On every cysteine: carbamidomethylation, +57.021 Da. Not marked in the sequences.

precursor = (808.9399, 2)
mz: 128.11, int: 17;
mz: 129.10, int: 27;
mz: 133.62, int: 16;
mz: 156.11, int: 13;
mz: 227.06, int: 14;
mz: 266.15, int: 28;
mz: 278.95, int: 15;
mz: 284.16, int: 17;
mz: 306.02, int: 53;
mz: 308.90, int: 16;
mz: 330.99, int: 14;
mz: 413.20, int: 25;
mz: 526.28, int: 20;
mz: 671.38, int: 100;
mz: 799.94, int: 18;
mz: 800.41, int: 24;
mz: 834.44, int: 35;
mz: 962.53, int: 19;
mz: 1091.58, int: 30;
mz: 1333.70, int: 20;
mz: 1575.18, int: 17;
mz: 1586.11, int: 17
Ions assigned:
mz,ion
671.38,y6
834.44,y7 +Y
962.53,y8 +K
1091.58,y9 +E
1333.70,y11 +EL
284.16,b2 +[+42.0106]-LQ
413.20,b3 +E
526.28,b4 +L
266.15,b2-18
128.11,a1
799.94,precursor-18^2
800.41,precursor-17^2
Top hit: [+42.0106]-LQELEKYPGIQTR
Confidence: fairly high
Alternative assignments: none
Mods: acetylation on the N-terminus; Intensity explained: 64%; Cleavages seen: 6 of 12; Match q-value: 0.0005; Protein match: Dehydrogenase/reductase SDR family member 6 (BDH2, Q9BUT1); Residues: 43-55; Order not fixed by the main ion series: L1-Q2, P8-R13

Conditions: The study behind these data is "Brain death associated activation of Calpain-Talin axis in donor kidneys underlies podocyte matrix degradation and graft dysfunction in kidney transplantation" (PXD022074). Sample organism: Homo sapiens. Sample details: run type: fraction series; material: kidney cortex biopsy, pooled; fraction: gel slice 18. Proteins were subjected to digestion with trypsin. Spectra from Q Exactive HF.